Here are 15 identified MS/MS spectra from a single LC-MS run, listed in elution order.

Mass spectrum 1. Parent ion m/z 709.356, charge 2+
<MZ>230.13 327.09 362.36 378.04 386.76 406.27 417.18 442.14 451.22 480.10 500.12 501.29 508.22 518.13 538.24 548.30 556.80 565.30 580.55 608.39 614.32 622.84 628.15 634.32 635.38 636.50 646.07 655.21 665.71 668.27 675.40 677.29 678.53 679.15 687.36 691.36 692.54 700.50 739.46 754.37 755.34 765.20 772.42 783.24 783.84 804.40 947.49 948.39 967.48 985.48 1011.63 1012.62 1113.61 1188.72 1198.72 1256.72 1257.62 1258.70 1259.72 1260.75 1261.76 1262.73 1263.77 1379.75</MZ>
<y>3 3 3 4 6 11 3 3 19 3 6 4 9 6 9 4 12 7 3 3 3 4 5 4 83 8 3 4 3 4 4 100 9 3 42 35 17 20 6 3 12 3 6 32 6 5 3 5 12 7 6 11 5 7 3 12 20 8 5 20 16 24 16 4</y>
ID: (+42.01)-MDQTQHPSK(+304.21)
Certainty: 99%
Mods: acetylation on the N-terminus and a TMTpro tag on K9
Theoretical neutral mass: 1416.6992 Da
Share of listed intensity explained: 34%
Interpreted peaks: y4++ (386.76) | b3 (417.18) | y1 (451.22) | b4-H2O (500.12) | b4 (518.13) | y2 (538.24) | y7++ (565.30) | y8++ (622.84) | b5-H2O (628.15) | y3 (635.38) | y3 isotope (636.50) | b5 (646.07) | precursor-H2O++ (700.50) | y4-H2O (754.37) | y4-NH3 (755.34) | b6-H2O (765.20) | y4 (772.42) | b6 (783.24) | b8 (967.48)

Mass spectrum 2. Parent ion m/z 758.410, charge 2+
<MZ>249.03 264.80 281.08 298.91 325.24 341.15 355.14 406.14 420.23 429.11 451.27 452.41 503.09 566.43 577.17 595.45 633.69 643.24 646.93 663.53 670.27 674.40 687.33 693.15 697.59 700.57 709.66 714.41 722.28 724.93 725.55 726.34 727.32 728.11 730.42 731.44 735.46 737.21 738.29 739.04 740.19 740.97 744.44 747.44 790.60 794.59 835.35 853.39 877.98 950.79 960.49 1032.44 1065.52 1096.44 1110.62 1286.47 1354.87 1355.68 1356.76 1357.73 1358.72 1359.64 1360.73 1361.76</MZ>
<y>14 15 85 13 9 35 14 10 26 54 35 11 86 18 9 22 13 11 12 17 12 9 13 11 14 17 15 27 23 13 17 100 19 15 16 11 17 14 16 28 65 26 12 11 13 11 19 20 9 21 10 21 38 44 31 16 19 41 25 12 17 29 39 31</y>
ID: (+304.21)-TSAVGDDDK(+304.21)
Certainty: 90%
Mods: a TMTpro tag on the N-terminus and a TMTpro tag on K9
Theoretical neutral mass: 1514.8073 Da
Share of listed intensity explained: 13%
Interpreted peaks: b1 (406.14) | y1 (451.27) | y1 isotope (452.41) | y2 (566.43) | b4 (663.53) | b6 or y5-H2O (835.35) | y5 (853.39) | b8 (1065.52) | y8 (1110.62)

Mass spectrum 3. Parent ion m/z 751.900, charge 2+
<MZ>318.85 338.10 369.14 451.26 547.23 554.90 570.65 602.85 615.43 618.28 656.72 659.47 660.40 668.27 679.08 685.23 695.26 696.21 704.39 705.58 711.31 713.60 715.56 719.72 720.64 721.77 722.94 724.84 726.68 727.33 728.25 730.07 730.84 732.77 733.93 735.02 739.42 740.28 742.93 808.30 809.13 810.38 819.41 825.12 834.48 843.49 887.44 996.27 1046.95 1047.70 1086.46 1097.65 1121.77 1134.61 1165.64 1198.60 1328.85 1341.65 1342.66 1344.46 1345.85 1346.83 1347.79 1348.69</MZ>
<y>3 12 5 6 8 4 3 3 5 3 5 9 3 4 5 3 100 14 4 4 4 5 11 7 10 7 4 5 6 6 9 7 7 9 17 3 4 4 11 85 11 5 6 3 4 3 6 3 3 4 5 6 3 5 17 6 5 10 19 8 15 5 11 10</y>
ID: (+304.21)-TTWDPTQPPR
Certainty: 95%
Mods: a TMTpro tag on the N-terminus
Theoretical neutral mass: 1501.7850 Da
Share of listed intensity explained: 40%
Interpreted peaks: y3 (369.14) | y6 (695.26) | y6 isotope (696.21) | precursor-H2O++ (742.93) | b4 (808.30) | b4 isotope (809.13) | b5-H2O (887.44) | y8 (996.27) | b7 (1134.61)

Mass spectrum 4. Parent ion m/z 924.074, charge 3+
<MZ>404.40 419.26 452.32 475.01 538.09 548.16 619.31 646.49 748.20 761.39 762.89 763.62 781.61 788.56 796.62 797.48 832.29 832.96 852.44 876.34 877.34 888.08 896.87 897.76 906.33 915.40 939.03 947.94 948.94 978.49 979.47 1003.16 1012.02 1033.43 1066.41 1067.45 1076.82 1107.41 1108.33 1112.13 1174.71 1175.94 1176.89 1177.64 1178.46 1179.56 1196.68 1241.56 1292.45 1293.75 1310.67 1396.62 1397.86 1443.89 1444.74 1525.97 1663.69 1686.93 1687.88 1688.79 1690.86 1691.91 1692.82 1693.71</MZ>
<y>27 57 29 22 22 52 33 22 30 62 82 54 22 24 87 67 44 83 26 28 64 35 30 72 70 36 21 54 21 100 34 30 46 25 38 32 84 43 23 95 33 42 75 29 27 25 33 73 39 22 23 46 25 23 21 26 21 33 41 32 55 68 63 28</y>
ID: (+304.21)-VAGNETSEAENDAAETEEAEEDR
Certainty: 99%
Mods: a TMTpro tag on the N-terminus
Theoretical neutral mass: 2769.2021 Da
Share of listed intensity explained: 39%
Interpreted peaks: b1 (404.40) | y3 (419.26) | y4 (548.16) | y5 (619.31) | b4 (646.49) | y6 (748.20) | b12++ (761.39) | b14++ (832.29) | b6 (876.34) | y7 (877.34) | b15-H2O++ (888.08) | b15++ (896.87) | y8 (978.49) | y8 isotope (979.47) | b17-H2O++ (1003.16) | b17++ (1012.02) | b18++ (1076.82) | y9 (1107.41) | y9 isotope (1108.33) | b19++ (1112.13) | b20++ (1176.89) | b10 (1292.45) | b14 (1663.69)

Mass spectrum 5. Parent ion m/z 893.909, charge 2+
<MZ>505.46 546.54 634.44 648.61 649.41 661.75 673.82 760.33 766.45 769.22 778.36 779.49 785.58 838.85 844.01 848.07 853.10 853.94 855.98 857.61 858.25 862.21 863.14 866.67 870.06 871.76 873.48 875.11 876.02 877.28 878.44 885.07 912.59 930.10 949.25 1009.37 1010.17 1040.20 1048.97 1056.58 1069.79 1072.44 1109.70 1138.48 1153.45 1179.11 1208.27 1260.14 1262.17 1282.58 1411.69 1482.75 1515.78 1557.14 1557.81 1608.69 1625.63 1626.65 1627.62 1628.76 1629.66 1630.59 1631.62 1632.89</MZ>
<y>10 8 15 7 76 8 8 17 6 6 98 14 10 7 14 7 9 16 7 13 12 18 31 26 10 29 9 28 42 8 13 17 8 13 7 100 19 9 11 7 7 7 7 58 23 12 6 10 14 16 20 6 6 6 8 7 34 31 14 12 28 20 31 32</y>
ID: (+304.21)-AEEMEDEPFTER
Certainty: 90%
Mods: a TMTpro tag on the N-terminus
Theoretical neutral mass: 1785.8052 Da
Share of listed intensity explained: 41%
Interpreted peaks: b2 (505.46) | b3 (634.44) | y5 (649.41) | y6-H2O (760.33) | y6 (778.36) | y6 isotope (779.49) | precursor-H2O++ (885.07) | b6 (1009.37) | b6 isotope (1010.17) | b7 (1138.48) | y9 (1153.45) | y10 (1282.58) | y11 (1411.69)

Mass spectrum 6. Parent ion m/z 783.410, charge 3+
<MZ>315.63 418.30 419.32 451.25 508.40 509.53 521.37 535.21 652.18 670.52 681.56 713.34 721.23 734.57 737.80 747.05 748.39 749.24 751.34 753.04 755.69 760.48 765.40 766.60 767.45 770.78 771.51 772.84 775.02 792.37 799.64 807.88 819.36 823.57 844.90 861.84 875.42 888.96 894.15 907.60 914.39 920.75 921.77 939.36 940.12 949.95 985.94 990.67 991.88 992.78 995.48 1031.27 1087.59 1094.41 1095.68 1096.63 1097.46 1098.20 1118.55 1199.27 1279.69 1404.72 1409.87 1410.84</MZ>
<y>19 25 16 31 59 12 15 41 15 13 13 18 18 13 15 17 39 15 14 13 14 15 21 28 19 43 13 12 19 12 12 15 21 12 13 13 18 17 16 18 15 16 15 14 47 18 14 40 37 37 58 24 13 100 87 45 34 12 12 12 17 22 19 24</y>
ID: (+304.21)-VQVFEGAEDNLPDRDALR
Certainty: 90%
Mods: a TMTpro tag on the N-terminus
Theoretical neutral mass: 2347.2093 Da
Share of listed intensity explained: 14%
Interpreted peaks: y9++ (535.21) | y13++ (721.23) | b4-H2O (760.48) | b5 (907.60) | b15++ (995.48) | b16++ (1031.27) | b17++ (1087.59) | b9 (1279.69)

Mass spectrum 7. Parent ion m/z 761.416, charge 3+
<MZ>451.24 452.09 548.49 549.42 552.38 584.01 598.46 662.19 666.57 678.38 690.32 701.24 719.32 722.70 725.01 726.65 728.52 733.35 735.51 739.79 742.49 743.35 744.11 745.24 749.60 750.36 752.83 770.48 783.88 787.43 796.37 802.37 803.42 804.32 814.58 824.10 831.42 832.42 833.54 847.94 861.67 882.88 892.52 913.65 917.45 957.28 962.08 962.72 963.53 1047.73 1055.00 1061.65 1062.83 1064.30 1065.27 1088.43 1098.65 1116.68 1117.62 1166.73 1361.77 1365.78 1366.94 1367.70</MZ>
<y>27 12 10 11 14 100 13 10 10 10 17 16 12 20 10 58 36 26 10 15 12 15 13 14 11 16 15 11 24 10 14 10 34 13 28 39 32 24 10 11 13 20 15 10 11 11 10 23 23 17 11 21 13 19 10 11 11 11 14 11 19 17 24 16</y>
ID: (+304.21)-FHLEPTSPPTTDGFK(+304.21)
Certainty: 95%
Mods: a TMTpro tag on the N-terminus and a TMTpro tag on K15
Theoretical neutral mass: 2281.2240 Da
Share of listed intensity explained: 28%
Interpreted peaks: y1 (451.24) | y8++ (584.01) | y2 (598.46) | y11++ (726.65) | y4 (770.48) | a4 (803.42) | b12++ (814.58) | b4 (831.42) | b7 (1116.68) | y8 (1166.73)

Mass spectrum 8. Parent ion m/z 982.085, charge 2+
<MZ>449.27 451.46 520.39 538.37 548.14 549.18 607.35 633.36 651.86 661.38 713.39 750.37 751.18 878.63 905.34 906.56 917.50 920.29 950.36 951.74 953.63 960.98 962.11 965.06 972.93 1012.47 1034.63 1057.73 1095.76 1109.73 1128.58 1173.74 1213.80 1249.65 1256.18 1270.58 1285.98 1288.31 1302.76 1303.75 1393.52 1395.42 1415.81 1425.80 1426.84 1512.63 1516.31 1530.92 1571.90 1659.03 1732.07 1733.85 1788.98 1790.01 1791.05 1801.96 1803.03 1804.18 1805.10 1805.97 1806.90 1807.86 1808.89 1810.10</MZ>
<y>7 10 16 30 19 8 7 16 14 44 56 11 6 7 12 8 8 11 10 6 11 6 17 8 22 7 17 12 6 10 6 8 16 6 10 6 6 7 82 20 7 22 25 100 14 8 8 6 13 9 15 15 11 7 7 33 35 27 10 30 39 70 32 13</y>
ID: (+304.21)-SGVLPWLRPDSK(+304.21)
Certainty: 99%
Mods: a TMTpro tag on the N-terminus and a TMTpro tag on K12
Theoretical neutral mass: 1962.1548 Da
Share of listed intensity explained: 46%
Interpreted peaks: b2 (449.27) | y1 (451.46) | a3 or y2-H2O (520.39) | y2 (538.37) | b8++ (607.35) | a4 (633.36) | y8++ (651.86) | b4 (661.38) | b10++ (713.39) | y4 (750.37) | y4 isotope (751.18) | y5 (906.56) | precursor-H2O++ (972.93) | b7 (1057.73) | b8 (1213.80) | y8 (1302.76) | y8 isotope (1303.75) | y9 (1415.81) | b10 (1425.80) | b10 isotope (1426.84) | y11 (1571.90)

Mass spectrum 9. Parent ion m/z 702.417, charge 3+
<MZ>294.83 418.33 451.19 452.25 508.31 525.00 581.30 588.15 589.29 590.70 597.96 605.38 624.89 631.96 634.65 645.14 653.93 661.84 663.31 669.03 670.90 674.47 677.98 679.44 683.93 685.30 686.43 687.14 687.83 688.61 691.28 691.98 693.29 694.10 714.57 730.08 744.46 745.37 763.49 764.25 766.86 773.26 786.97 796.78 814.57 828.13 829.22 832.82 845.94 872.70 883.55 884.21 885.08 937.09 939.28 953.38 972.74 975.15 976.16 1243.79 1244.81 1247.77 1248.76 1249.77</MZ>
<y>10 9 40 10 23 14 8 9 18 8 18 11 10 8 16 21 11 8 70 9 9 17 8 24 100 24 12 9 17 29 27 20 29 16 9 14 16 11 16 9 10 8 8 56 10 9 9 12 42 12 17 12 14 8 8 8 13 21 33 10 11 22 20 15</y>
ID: (+304.21)-IQNIQFEAIVGHK(+304.21)
Certainty: 90%
Mods: a TMTpro tag on the N-terminus and a TMTpro tag on K13
Theoretical neutral mass: 2104.2290 Da
Share of listed intensity explained: 15%
Interpreted peaks: y2++ (294.83) | b1 (418.33) | y1 (451.19) | y1 isotope (452.25) | b6++ (525.00) | y2 (588.15) | b7++ (589.29) | b8++ (624.89) | y3 (645.14) | y4 (744.46) | b4 (773.26) | b12++ (828.13)

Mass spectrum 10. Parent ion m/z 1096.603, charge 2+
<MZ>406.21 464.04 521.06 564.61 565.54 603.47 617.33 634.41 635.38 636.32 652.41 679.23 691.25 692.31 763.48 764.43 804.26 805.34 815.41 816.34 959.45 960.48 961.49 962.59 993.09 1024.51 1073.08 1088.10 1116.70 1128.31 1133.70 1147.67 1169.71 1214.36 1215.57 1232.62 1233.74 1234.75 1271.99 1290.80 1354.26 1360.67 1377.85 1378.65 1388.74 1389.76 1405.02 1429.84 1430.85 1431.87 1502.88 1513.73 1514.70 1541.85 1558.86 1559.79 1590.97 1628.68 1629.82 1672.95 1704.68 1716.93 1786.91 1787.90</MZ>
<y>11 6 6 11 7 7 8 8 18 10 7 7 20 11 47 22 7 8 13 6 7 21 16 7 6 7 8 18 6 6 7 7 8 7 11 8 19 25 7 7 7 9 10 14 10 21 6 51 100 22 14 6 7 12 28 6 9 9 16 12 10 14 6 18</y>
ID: (+304.21)-TASAQPVSSVGVLGLGTMGR
Certainty: 99%
Mods: a TMTpro tag on the N-terminus
Theoretical neutral mass: 2191.1955 Da
Share of listed intensity explained: 46%
Interpreted peaks: b1 (406.21) | y4 (464.04) | y5 (521.06) | y6 (634.41) | b4 (635.38) | b4 isotope (636.32) | y7 (691.25) | y7 isotope (692.31) | b5 (763.48) | b5 isotope (764.43) | y8 (804.26) | y17++ (815.41) | b7 (959.45) | y10 (960.48) | y10 isotope (961.49) | b9-NH3 (1116.70) | b9 (1133.70) | b10-NH3 or y13-H2O (1215.57) | b10 (1232.62) | y13 (1233.74) | b12 (1388.74) | y15 (1429.84) | b14-NH3 (1541.85) | b14 (1558.86) | b14 isotope (1559.79) | y17 (1628.68) | y19 (1786.91)

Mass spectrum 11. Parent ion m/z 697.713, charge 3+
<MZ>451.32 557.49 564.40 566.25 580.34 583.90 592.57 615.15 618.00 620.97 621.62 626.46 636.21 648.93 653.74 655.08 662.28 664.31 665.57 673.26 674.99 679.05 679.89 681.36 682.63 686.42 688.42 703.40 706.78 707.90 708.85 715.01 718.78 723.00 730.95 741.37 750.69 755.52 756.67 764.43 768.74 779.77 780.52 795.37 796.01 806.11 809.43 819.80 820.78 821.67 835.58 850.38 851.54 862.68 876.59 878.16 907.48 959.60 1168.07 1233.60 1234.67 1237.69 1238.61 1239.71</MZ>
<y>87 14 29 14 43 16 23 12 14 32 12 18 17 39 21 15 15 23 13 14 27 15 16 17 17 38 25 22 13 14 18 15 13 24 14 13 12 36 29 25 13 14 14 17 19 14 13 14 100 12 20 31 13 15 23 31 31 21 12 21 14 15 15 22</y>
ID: (+304.21)-DGLLFGPYESQEK(+304.21)
Certainty: 99%
Mods: a TMTpro tag on the N-terminus and a TMTpro tag on K13
Theoretical neutral mass: 2090.1181 Da
Share of listed intensity explained: 28%
Interpreted peaks: y1 (451.32) | y2 (580.34) | b9++ (648.93) | b4 (703.40) | y4 (795.37) | b12++ (820.78) | b5 (850.38) | b5 isotope (851.54) | b6 (907.48)

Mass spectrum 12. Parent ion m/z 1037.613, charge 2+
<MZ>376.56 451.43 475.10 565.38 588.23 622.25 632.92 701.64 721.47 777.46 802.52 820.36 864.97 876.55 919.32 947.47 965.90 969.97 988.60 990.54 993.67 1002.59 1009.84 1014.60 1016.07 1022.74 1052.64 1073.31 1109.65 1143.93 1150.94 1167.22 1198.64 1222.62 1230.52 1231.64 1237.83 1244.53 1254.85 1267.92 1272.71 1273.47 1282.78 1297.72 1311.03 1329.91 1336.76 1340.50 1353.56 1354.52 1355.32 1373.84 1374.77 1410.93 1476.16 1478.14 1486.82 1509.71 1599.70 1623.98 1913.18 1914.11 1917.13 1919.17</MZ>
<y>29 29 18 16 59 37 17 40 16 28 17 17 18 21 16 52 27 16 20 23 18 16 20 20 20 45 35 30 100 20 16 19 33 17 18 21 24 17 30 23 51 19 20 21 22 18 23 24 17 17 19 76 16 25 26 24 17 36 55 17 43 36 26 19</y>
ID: (+304.21)-AVLITYGPYAVNGK(+304.21)
Certainty: 98%
Mods: a TMTpro tag on the N-terminus and a TMTpro tag on K14
Theoretical neutral mass: 2073.2120 Da
Share of listed intensity explained: 45%
Interpreted peaks: b1 (376.56) | y1 (451.43) | b3 (588.23) | y3 (622.25) | b4 (701.64) | y4 (721.47) | b5 (802.52) | b6-H2O (947.47) | b6 (965.90) | b7 (1022.74) | y7 (1052.64) | y8 (1109.65) | a9 or y9-H2O (1254.85) | y9 (1272.71) | b9 (1282.78) | y10 (1373.84) | y10 isotope (1374.77) | y11 (1486.82) | y12 (1599.70) | b13 (1623.98)

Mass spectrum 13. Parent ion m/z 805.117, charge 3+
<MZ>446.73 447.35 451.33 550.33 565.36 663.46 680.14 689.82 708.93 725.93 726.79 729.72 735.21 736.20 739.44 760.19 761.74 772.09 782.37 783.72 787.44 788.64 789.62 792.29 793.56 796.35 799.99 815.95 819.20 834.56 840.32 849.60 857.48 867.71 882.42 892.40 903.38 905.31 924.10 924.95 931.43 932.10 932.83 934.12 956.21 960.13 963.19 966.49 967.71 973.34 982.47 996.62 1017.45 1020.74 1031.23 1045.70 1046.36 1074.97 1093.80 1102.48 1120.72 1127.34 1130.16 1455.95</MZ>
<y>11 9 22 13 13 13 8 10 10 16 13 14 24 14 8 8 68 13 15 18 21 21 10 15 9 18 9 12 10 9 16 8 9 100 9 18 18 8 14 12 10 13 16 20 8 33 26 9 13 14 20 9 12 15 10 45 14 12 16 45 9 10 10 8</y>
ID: (+304.21)-AINPENGFFGVAPGTSVK(+304.21)
Certainty: 90%
Mods: a TMTpro tag on the N-terminus and a TMTpro tag on K18
Theoretical neutral mass: 2412.3298 Da
Share of listed intensity explained: 19%
Interpreted peaks: y6++ (446.73) | y1 (451.33) | y2 (550.33) | b11++ (725.93) | b12++ (761.74) | y14++ (857.48) | y6 (892.40) | y16++ (963.19) | b7-H2O or b17++ (982.47)

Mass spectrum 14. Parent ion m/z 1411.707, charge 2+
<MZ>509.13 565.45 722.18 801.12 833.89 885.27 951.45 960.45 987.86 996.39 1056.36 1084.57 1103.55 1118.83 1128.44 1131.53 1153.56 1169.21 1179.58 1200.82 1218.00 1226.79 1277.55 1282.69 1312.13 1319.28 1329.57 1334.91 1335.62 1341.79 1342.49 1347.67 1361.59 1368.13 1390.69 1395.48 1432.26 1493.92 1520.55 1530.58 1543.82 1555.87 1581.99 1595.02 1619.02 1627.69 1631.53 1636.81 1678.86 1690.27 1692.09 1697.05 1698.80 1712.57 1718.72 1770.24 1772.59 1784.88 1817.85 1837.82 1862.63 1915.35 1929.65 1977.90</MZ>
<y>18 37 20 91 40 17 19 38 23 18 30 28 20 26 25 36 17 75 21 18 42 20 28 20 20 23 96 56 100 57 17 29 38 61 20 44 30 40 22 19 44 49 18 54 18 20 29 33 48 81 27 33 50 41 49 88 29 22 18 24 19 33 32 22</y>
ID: (+304.21)-FYTEDGNWDLVGNNTPIFFIR
Certainty: 90%
Mods: a TMTpro tag on the N-terminus
Theoretical neutral mass: 2821.4036 Da
Share of listed intensity explained: 11%
Interpreted peaks: b5 (960.45) | a7 or y9-H2O (1103.55) | b7 (1131.53) | y11 (1277.55) | y12 (1390.69) | b11-NH3 (1627.69) | y14 (1692.09) | b14 (1929.65) | y17 (1977.90)

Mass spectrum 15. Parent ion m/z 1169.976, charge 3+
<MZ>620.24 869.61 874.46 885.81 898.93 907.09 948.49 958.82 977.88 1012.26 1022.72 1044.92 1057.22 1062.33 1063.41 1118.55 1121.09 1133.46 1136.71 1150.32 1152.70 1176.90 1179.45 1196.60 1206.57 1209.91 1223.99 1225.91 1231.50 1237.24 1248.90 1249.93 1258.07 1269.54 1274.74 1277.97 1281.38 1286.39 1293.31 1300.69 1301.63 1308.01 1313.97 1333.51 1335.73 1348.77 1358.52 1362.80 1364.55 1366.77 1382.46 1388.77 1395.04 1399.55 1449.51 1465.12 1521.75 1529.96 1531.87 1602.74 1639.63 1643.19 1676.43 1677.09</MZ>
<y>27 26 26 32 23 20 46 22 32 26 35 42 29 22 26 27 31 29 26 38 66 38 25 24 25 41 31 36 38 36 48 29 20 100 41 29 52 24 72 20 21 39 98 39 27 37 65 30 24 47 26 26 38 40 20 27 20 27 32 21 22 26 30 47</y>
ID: (+304.21)-LSDQTVLFQGAGEAALGIAHLVVMAMEK(+304.21)
Certainty: 90%
Mods: a TMTpro tag on the N-terminus and a TMTpro tag on K28
Theoretical neutral mass: 3506.9126 Da
Share of listed intensity explained: 13%
Interpreted peaks: b3 or y15+++ (620.24) | b6 (948.49) | y17++ (1022.72) | y21++ (1223.99) | b22++ (1248.90) | b25++ (1399.55) | b26++ (1465.12) | b12 (1521.75) | y12 (1602.74)

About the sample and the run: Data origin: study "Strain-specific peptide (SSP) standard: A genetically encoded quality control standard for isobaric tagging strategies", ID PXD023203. The sample material stems from Mus musculus. The sample: material: liver; mixed channels: liver from 8 mouse strains (129S1/SvImJ, A/J, C57BL/6J, CAST/EiJ, NOD/ShiLtJ, NZO/HlLtJ, PWK/PhJ, WSB/EiJ). Proteins were subjected to digestion with trypsin. Measured on Orbitrap Eclipse (CID). Fragment m/z values are accurate only to about 0.5.